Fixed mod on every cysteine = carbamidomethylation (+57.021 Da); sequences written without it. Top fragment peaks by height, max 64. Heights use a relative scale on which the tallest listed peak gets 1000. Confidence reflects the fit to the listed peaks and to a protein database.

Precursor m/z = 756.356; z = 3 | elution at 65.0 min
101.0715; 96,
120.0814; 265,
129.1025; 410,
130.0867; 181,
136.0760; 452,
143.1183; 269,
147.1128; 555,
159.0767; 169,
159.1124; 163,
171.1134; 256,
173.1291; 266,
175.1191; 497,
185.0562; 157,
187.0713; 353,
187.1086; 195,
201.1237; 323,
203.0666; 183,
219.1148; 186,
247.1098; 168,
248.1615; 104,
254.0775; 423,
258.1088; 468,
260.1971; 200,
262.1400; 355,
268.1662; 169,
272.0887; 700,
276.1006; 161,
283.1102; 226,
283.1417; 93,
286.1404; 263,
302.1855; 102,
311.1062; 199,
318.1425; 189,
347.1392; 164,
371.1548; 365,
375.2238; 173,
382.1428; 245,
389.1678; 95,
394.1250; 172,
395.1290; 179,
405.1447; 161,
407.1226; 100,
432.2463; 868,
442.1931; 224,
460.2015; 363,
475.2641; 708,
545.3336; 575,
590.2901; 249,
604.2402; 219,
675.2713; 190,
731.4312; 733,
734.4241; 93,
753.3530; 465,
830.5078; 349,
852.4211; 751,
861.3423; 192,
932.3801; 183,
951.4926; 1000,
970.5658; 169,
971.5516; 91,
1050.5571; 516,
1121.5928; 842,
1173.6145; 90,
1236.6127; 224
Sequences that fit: {"GEAM[Oxidation]QAAADAVDSGM[Oxidation]VSVIGLDK": "secure"}
Modified residues: oxidation on M4 and oxidation on M15
Calculated monoisotopic mass: 2266.0457 Da
Matched intensity: 38%
Cleavages seen: 15 of 22
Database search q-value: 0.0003
Measured neutral mass: 2266.046 Da
Residues whose order the peaks leave open: G1-E2, Q5-A6, A8-D9, S13-V16, S17-V18
Ions assigned:
m/z 147.1128: y1 +K
m/z 262.1400: y2 +D
m/z 375.2238: y3 +L
m/z 432.2463: y4 +G
m/z 545.3336: y5 +I
m/z 731.4312: y7 +SV
m/z 1121.5928: y11
m/z 1236.6127: y12 +D
m/z 187.0713: b2 +GE
m/z 258.1088: b3 +A
m/z 405.1447: b4 +M[Oxidation]
m/z 604.2402: b6 +QA
m/z 675.2713: b7 +A
m/z 861.3423: b9 +AD
m/z 932.3801: b10 +A
m/z 129.1025: y1-H2O
m/z 130.0867: y1-NH3
m/z 159.0767: a2
m/z 286.1404: int(DAV)
m/z 347.1392: int(AM[Oxidation]Q)
m/z 407.1226: int(DSGM[Oxidation])
m/z 101.0715: imm Q
Probably co-isolated: DSSVAVVVYDVSNR/2 at m/z 755.38, with y1 175.1191, b2 203.0666, b4 389.1678, b5 460.2015, y4 475.2641, y5 590.2901, y6 753.3530, y7 852.4211, y8 951.4926, y9 1050.5571

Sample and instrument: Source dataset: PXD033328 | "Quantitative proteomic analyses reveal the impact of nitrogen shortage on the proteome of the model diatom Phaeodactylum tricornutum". The analysed material came from Phaeodactylum tricornutum. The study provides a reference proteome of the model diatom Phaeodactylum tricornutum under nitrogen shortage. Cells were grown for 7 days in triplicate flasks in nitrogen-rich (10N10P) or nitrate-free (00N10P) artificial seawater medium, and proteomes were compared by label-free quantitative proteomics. Sample conditions: strain: Pt1 CCMP2561; material: cells; time: 7 days. Digestion: trypsin. Recorded with HCD fragmentation (instrument: Q Exactive HF).